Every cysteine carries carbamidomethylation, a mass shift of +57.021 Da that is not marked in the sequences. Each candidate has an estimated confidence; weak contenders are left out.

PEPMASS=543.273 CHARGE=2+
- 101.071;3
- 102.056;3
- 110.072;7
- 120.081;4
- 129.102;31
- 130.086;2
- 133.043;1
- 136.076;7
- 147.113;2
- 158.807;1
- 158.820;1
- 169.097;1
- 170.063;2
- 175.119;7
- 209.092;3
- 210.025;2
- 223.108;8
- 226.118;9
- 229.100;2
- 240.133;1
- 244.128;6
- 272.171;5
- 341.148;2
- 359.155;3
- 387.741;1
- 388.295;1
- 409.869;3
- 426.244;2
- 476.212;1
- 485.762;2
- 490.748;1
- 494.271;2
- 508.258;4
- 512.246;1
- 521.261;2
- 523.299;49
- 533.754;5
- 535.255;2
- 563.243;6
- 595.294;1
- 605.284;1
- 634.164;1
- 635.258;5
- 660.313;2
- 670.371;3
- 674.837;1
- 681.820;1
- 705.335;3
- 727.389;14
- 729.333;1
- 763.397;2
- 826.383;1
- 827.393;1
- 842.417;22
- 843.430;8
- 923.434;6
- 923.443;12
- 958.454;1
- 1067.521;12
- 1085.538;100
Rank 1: DKDGFPGPPR
Confidence: 99%
Modified residues: none
Molecular formula: C48H72N14O15
Calculated mass: 1084.5302 Da
Intensity explained: 60%
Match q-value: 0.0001
Protein's organism: Homo sapiens
Precursor neutral mass: 1084.531 Da
Ion assignments: 1085.538 p | 523.299 y(5) | 842.417 y(8) | 727.389 y(7) | 226.118 b(2)-H2O | 175.119 y(1) | 244.128 b(2) | 563.243 b(5) | 272.171 y(2) | 120.081 F immonium | 670.371 y(6) | 359.155 b(3) | 485.762 y(9)++ | 535.255 a(5) | 341.148 b(3)-H2O | 426.244 y(4)

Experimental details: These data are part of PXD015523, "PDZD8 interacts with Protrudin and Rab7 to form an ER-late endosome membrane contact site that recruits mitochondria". Taxon: Homo sapiens. Sample details: strain: HCT116; material: cells; treatment: DSP crosslinking; extract: immunoprecipitation, on-bead tryptic digest. Proteolysis was carried out with trypsin. Tandem mass spectra were obtained on Q Exactive Plus. Where isotope peaks gave a fragment's charge, it was converted to its singly charged m/z.